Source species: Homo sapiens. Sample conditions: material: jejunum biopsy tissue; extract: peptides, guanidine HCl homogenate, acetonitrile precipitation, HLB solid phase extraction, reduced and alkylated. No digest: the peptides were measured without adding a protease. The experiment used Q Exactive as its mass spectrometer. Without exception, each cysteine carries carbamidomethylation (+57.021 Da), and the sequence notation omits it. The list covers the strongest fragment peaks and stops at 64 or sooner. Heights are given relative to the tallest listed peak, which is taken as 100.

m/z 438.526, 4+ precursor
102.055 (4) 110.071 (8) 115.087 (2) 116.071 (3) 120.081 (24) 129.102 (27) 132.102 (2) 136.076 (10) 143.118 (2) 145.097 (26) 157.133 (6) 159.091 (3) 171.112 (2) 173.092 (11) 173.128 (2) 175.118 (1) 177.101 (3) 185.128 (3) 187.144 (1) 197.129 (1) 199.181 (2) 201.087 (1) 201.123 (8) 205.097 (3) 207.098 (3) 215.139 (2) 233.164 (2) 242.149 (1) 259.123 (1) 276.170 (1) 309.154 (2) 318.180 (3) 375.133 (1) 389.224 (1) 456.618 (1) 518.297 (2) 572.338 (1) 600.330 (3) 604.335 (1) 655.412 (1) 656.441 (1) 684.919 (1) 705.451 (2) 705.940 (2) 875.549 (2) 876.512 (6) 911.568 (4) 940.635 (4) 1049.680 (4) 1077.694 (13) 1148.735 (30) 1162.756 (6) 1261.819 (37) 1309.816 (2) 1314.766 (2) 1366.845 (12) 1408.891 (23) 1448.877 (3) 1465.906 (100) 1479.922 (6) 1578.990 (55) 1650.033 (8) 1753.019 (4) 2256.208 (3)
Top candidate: TALGFLAHKRGLLVRV
Conf.: very high
Bond coverage: 9 of 15
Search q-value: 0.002
From protein: Amine oxidase [flavin-containing] B (MAOB, P27338)
Position in protein: 505-520
Species: Homo sapiens
Neutral mass: 1750.075 Da
Order not fixed by the main ion series: K9-R10, G11-V16
Matched peaks:
  110.07 Imm-H
  120.08 Imm-F
  143.12 internal LG-CO
  145.10 a2
  157.13 internal AL-CO
  171.11 internal LG
  173.09 b2
  177.10 internal GF-CO
  185.13 internal AL
  205.10 internal GF
  242.15 internal ALG
  318.18 internal LGF
  656.44 y6
  940.64 y8
  1077.69 y9
  1148.74 y10
  1261.82 y11
  1408.89 y12
  1448.88 y13-NH3
  1465.91 y13
  1578.99 y14
  1650.03 y15